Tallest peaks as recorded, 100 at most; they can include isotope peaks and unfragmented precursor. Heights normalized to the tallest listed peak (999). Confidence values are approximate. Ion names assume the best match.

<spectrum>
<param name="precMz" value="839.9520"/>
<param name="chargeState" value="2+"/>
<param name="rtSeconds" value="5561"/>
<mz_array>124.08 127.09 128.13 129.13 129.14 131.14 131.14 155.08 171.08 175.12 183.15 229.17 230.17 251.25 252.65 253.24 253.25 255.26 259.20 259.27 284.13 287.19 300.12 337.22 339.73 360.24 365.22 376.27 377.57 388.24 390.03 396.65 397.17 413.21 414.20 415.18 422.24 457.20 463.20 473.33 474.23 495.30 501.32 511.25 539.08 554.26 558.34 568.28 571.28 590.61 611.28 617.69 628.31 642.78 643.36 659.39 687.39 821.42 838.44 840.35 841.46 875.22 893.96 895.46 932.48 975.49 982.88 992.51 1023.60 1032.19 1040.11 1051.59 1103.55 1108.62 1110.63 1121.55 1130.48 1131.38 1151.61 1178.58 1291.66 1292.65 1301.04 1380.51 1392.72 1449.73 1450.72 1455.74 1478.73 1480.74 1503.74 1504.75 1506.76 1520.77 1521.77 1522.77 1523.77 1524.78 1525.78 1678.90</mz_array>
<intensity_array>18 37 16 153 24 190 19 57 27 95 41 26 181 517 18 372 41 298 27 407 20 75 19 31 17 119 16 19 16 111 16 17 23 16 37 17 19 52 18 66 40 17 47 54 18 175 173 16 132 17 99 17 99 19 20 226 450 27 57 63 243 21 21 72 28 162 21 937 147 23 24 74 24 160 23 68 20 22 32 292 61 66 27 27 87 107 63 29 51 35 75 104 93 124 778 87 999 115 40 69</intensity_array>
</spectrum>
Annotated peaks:
y1 175.12
y4 474.23
y5 571.28
y6 628.31
y9 895.46
y10 992.51
y11 1121.55
y12 1178.58
y13 1291.66
y14 1392.72
b1 287.19
b2 388.24
b3 501.32
b4 558.34
b5 687.39
b10 1108.62
y4-NH3 457.20
y5-NH3 554.26
y6-NH3 611.28
y8-NH3 821.42
y10-NH3 975.49
y11-H2O 1103.55
a1 259.20
a2 360.24
a3 473.33
a5 659.39
precursor 1678.90
internal GEP 284.13
internal P[Oxidation]GE 300.12
internal PGPL 365.22
internal PP[Oxidation]GE 397.17
internal PGPLG 422.24
whole tag 230.17
reporter ion 128.13
reporter ion 129.13
reporter ion 129.14
reporter ion 131.14
reporter ion 131.14
Matches:
#1 [TMT6plex]-GTLGEPGPLGPP[Oxidation]GER [likely]

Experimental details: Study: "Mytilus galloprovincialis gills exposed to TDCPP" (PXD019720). Taxon: Mytilus galloprovincialis. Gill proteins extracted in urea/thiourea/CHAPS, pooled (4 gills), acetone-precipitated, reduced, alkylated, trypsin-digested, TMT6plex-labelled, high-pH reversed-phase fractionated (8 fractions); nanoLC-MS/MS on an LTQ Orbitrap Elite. The sample: run type: fraction series; material: gills; mixed conditions: control, solvent control (acetone) and TDCPP 10 µg/L at 7 and 28 days; extract: high pH reversed-phase peptide fraction; fraction: fraction 3. Enzyme: trypsin. Which instrument? LTQ Orbitrap Elite.